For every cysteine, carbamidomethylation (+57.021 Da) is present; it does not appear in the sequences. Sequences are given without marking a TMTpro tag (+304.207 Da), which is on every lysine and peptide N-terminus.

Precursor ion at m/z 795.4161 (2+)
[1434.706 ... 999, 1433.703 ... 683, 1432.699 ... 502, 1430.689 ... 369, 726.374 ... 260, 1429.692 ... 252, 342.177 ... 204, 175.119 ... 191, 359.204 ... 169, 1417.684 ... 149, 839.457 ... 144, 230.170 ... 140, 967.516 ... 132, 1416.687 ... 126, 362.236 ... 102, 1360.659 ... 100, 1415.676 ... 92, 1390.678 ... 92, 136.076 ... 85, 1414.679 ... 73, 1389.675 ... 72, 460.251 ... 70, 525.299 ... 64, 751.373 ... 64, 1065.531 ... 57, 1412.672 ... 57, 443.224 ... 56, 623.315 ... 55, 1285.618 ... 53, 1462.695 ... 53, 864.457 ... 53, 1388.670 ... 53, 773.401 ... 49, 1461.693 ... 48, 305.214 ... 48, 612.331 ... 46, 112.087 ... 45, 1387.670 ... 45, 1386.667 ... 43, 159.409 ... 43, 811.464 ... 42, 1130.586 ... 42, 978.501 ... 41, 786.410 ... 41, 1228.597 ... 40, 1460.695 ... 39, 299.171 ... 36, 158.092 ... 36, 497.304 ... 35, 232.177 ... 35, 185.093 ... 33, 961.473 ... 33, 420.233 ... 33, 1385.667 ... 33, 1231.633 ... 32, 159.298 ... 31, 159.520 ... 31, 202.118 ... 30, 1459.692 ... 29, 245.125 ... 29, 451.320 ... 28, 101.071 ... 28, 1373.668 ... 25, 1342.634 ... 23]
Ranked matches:
- GYSNIQYTPSR: 0.99
Mods: only the fixed ones
Chemical formula: C64[13C]7H109N17[15N]2O22
Theoretical neutral mass: 1588.8170 Da
Matched intensity: 33%
Cleavages seen: 9 of 10
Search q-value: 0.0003
Labelled peaks:
101.071 imm(Q)
112.087 imm(R-NH3)
136.076 imm(Y)
158.092 y1-NH3
175.119 y1
245.125 y2-NH3
305.214 tag ion
342.177 y3-NH3
359.204 y3
362.236 b1
443.224 y4-NH3
460.251 y4
497.304 a2
525.299 b2
612.331 b3
623.315 y5
726.374 b4
751.373 y6
786.410 parent-H2O^2+
811.464 a5
839.457 b5
864.457 y7
961.473 y8-NH3
967.516 b6
978.501 y8
1065.531 y9
1130.586 b7
1228.597 y10
1231.633 b8

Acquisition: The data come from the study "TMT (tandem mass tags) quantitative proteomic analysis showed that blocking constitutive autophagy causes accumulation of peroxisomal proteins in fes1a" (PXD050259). Source species: Arabidopsis thaliana. Recorded for this sample: material: seedlings; medium: MS solid medium. Protein digestion was performed with trypsin. Mass spectrometer Q Exactive HF, fragmentation HCD.